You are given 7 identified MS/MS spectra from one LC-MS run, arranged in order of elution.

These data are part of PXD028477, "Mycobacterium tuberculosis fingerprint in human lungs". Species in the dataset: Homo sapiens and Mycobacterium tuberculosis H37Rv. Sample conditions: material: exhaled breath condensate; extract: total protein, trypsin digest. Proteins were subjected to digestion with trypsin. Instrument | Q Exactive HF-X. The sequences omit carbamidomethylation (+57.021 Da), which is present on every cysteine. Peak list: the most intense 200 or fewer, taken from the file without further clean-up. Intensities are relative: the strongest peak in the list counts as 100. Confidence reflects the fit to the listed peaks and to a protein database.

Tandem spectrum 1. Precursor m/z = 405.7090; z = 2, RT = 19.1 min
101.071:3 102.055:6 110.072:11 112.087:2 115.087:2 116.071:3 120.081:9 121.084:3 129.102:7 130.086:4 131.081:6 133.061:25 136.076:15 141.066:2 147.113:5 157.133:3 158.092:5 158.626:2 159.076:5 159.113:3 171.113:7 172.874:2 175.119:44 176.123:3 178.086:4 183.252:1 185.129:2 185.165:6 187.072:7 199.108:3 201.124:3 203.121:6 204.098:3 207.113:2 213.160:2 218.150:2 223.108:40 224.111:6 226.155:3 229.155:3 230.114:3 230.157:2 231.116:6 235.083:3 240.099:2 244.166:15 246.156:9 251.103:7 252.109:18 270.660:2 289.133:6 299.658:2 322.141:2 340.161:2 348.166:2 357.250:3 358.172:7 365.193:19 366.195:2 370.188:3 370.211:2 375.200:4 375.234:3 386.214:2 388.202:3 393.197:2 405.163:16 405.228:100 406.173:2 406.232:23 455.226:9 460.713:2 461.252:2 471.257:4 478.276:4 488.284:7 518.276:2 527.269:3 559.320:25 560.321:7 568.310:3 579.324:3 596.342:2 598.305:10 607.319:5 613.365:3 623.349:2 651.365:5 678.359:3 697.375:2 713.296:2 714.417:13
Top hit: NHLLEAN
Reliability: 95%
Calculated mass: 809.4032 Da | Source protein: RNA polymerase sigma factor SigA (sigA, P9WGI1) | Measured neutral mass: 809.403 Da | Residues whose order the peaks leave open: N1-H2
Ions assigned: imm. E = 102.055 | imm. H = 110.072 | y1 = 133.061 | y2-NH3 = 187.072 | y2 = 204.098 | b2-NH3 = 235.083 | b2 = 252.109 | b3-NH3 = 348.166 | b3 = 365.193 | b3 isotope = 366.195 | b4-NH3 = 461.252 | b4 = 478.276 | a5 = 579.324 | b5 = 607.319 | b6 = 678.359

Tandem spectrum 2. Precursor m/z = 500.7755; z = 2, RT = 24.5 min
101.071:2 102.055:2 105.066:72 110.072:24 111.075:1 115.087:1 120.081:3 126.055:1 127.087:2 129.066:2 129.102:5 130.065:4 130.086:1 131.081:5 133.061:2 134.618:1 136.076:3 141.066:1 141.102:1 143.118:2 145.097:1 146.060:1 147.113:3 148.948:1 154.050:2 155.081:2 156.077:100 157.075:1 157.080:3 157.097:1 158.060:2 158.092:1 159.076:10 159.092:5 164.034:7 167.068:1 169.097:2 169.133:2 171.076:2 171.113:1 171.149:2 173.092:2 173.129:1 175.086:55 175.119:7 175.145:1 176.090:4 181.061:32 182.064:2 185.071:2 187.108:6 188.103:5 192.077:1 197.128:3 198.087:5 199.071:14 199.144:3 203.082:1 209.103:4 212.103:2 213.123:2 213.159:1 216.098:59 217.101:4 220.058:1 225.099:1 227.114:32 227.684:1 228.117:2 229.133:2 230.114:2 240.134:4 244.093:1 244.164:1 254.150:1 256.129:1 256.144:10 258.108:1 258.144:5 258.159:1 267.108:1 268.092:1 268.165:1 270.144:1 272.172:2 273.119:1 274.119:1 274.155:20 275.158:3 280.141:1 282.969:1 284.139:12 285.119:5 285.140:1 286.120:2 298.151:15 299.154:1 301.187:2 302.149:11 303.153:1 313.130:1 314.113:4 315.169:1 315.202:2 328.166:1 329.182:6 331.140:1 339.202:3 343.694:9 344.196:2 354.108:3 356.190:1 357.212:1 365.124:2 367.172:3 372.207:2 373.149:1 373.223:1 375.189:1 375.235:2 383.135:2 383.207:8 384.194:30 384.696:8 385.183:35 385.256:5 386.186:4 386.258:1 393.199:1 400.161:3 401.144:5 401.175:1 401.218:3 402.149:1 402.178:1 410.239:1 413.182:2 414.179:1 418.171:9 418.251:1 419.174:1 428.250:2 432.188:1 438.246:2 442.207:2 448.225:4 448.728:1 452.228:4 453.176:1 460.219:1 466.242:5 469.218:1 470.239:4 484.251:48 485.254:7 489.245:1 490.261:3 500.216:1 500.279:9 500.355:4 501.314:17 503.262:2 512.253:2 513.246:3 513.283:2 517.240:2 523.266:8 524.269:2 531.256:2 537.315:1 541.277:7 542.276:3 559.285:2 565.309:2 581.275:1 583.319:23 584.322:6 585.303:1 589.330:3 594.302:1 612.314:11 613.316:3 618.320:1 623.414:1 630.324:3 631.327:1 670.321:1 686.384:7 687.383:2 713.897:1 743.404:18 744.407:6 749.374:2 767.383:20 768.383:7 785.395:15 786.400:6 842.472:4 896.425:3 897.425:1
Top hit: SAVGPVDVTR
Reliability: 90%
Calculated mass: 999.5349 Da | Source protein: Cell wall synthesis protein CwsA (cwsA, P9WJF3) | Measured neutral mass: 999.536 Da | Residues whose order the peaks leave open: S1-A2, V8-T9
Ions assigned: a2 = 131.081 | b2-H2O = 141.066 | y1-NH3 = 158.092 | b2 = 159.076 | y1 = 175.119 | b3-H2O = 240.134 | b3 = 258.144 | y2-H2O = 258.159 | b4 = 315.169 | y6^2+ = 343.694 | y6^2+ isotope = 344.196 | y7^2+ = 372.207 | y3 = 375.235 | y4 = 490.261 | y5 = 589.330 | y6 = 686.384 | y6 isotope = 687.383 | y7 = 743.404 | y7 isotope = 744.407 | y8 = 842.472

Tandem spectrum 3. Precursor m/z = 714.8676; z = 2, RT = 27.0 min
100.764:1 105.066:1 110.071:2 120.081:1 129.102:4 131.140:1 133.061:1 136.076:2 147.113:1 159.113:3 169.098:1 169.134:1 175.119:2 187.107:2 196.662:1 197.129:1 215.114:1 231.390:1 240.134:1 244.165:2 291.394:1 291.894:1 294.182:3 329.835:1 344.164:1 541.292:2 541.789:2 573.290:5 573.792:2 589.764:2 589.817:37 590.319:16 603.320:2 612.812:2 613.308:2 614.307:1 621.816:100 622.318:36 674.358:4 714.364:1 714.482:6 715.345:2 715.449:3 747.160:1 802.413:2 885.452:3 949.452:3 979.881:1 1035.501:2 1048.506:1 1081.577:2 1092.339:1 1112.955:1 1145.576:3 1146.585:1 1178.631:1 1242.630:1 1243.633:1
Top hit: SVPPVM[+15.9949]QAAAAASGR
Reliability: 99%
Calculated mass: 1427.7191 Da | Source protein: Chaperone MoxR1 (moxR1, Q79FN7) | Measured neutral mass: 1427.721 Da | Residues whose order the peaks leave open: S1-V2, P4-V5, A9-G14
Ions assigned: a2 = 159.113 | b2-H2O = 169.098 | int. VP-CO = 169.134 | y1 = 175.119 | b2 = 187.107 | int. VP = 197.129 | y2-NH3 = 215.114 | int. VPP = 294.182 | int. PVM[+15.9949] = 344.164 | y12-CH4SO^2+ = 541.292 | y12-CH4SO^2+ isotope = 541.789 | y12^2+ = 573.290 | y12^2+ isotope = 573.792 | y13-CH4SO^2+ = 589.817 | y13-CH4SO^2+ isotope = 590.319 | y7 = 603.320 | y13-H2O^2+ = 612.812 | y13-H2O^2+ isotope = 613.308 | y13^2+ = 621.816 | y13^2+ isotope = 622.318 | y8 = 674.358 | y9 = 802.413 | y10-CH4SO = 885.452 | y10 = 949.452 | y12-CH4SO = 1081.577 | y12 = 1145.576 | y12 isotope = 1146.585 | y13-CH4SO = 1178.631 | y13 = 1242.630 | y13 isotope = 1243.633

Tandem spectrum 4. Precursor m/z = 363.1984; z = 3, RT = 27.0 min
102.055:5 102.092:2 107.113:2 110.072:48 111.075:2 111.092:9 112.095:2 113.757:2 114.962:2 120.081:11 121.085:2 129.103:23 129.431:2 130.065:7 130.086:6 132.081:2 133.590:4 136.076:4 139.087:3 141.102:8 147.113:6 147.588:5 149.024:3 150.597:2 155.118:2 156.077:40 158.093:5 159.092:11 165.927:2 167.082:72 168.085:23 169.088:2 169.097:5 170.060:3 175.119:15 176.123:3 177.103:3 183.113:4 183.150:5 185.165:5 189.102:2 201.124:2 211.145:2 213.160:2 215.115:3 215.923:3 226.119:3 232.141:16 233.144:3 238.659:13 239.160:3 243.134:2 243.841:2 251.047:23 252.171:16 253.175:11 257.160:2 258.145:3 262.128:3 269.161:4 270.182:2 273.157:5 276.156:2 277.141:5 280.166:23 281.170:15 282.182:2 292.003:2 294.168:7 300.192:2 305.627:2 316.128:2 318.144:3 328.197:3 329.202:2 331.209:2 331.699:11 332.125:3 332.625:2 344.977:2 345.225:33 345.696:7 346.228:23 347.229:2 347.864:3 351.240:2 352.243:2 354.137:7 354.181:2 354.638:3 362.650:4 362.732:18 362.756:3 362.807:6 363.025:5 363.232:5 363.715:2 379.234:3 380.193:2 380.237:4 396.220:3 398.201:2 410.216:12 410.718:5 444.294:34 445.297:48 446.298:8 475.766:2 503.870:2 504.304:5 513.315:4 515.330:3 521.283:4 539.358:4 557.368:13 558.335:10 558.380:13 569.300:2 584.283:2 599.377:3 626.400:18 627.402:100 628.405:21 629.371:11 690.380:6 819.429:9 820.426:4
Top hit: HRPLWELH
Reliability: 99%
Calculated mass: 1086.5723 Da | Source protein: Probable diacyglycerol O-acyltransferase tgs2 (tgs2, P9WKC7) | Measured neutral mass: 1086.573 Da | Residues whose order the peaks leave open: P3-L4
Ions assigned: imm. E = 102.055 | imm. H = 110.072 | imm. H isotope = 111.075 | b2^2+ = 147.588 | y1 = 156.077 | imm. W = 159.092 | y2 = 269.161 | b2-H2O = 276.156 | b2-NH3 = 277.141 | b2 = 294.168 | b5^2+ = 345.696 | y3-H2O = 380.193 | y3 = 398.201 | b6^2+ = 410.216 | b6^2+ isotope = 410.718 | y7^2+ = 475.766 | b4 = 504.304 | y4 = 584.283 | b5 = 690.380 | b6 = 819.429 | b6 isotope = 820.426

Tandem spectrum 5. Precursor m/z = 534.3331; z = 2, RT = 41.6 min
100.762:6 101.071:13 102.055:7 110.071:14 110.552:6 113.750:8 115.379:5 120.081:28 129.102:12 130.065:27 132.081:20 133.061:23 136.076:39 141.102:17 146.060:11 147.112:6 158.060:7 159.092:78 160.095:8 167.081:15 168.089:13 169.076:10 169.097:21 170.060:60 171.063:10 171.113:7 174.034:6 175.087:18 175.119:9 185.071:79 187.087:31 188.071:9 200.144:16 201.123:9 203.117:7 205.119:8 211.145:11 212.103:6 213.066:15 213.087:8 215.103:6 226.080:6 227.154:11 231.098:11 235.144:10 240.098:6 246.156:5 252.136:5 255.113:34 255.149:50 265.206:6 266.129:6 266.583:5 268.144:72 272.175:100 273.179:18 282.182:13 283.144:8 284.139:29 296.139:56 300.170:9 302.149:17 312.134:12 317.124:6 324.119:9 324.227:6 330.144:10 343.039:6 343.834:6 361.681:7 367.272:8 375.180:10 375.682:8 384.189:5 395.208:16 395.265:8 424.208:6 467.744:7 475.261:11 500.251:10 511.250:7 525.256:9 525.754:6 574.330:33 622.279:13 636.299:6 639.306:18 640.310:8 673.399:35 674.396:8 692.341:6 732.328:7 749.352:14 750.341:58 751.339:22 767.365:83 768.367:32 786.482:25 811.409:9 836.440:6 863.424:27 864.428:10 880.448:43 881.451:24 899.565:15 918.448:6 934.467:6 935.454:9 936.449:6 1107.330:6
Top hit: APLLVVTAAGR
Reliability: 85%
Other possibilities: none of these (15%)
Calculated mass: 1066.6499 Da | Source protein: Probable arabinosyltransferase C (embC, P9WNL5) | Measured neutral mass: 1066.652 Da | Residues whose order the peaks leave open: A1-P2, T7-G10
Ions assigned: a2 = 141.102 | b2 = 169.097 | y1 = 175.119 | b3 = 282.182 | a4 = 367.272 | b4 = 395.265 | y5 = 475.261 | y6 = 574.330 | y7 = 673.399 | y7 isotope = 674.396 | y8 = 786.482 | y9 = 899.565

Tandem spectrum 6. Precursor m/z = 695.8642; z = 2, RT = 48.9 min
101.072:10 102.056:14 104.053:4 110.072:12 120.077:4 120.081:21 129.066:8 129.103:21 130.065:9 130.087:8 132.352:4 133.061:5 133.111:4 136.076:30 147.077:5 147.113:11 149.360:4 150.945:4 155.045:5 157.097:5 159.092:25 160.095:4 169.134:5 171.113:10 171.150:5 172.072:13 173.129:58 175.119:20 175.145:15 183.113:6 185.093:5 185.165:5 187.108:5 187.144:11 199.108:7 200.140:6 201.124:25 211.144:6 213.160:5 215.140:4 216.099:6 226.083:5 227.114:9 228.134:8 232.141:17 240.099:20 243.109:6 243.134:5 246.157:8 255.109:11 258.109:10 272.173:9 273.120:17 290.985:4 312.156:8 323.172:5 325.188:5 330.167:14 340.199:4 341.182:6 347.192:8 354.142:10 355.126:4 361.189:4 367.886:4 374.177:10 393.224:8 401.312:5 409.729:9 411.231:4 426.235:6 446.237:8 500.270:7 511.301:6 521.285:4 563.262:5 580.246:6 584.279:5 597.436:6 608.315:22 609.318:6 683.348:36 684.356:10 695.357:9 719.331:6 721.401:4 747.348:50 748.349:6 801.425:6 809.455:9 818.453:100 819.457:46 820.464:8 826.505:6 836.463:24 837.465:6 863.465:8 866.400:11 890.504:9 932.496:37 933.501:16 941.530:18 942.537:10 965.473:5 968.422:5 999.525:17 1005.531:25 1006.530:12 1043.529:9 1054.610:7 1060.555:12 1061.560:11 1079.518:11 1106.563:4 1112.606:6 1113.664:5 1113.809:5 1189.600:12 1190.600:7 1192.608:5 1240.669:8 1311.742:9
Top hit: SLEQNPLSQFAR via the M+1 peak
Reliability: 99%
Calculated mass: 1388.7048 Da | Source protein: CRISPR-associated endoribonuclease Cas6 (cas6, P9WPJ1) | Measured neutral mass: 1389.714 Da (M+1 peak) | Residues whose order the peaks leave open: S1-L2
Ions assigned: imm. Q = 101.072 | imm. E = 102.056 | imm. F = 120.081 | a2 = 173.129 | y1 = 175.119 | b2-H2O = 183.113 | b2 = 201.124 | y2 = 246.157 | b3-H2O = 312.156 | int. NPL = 325.188 | b3 = 330.167 | y3 = 393.224 | y7^2+ = 409.729 | int. PLSQ = 426.235 | y4 = 521.285 | y5 = 608.315 | y5 isotope = 609.318 | precursor^2+ = 695.357 | y6 = 721.401 | y7-NH3 = 801.425 | y7 = 818.453 | y7 isotope = 819.457 | y7 2nd isotope = 820.464 | y8 = 932.496 | y8 isotope = 933.501 | y9-NH3 = 1043.529 | y9 = 1060.555 | y9 isotope = 1061.560 | y10 = 1189.600 | y10 isotope = 1190.600

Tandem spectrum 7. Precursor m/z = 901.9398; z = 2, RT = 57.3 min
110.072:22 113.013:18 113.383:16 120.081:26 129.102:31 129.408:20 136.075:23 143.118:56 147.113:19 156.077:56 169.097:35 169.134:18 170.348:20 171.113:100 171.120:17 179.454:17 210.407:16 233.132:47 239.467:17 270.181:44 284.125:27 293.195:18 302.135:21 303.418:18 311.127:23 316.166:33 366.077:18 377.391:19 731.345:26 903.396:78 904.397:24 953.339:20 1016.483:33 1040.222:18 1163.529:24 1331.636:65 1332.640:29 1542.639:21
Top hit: AVVSDPAFIGDANGFSVH
Reliability: 90%
Calculated mass: 1801.8635 Da | Source protein: Biotin-dependent acyl-coenzyme A carboxylase alpha3 subunit (accA3, P96890) | Measured neutral mass: 1801.865 Da | Residues whose order the peaks leave open: A1-V2, S4-D5, P6-F8, I9-D11, A12-V17
Ions assigned: imm. H = 110.072 | imm. F = 120.081 | a2 = 143.118 | y1 = 156.077 | int. PA = 169.097 | b2 = 171.113 | b3 = 270.181 | int. DPA = 284.125 | int. VSD = 302.135 | int. PAF = 316.166 | y7 = 731.345 | y10 = 1016.483 | y13 = 1331.636 | y13 isotope = 1332.640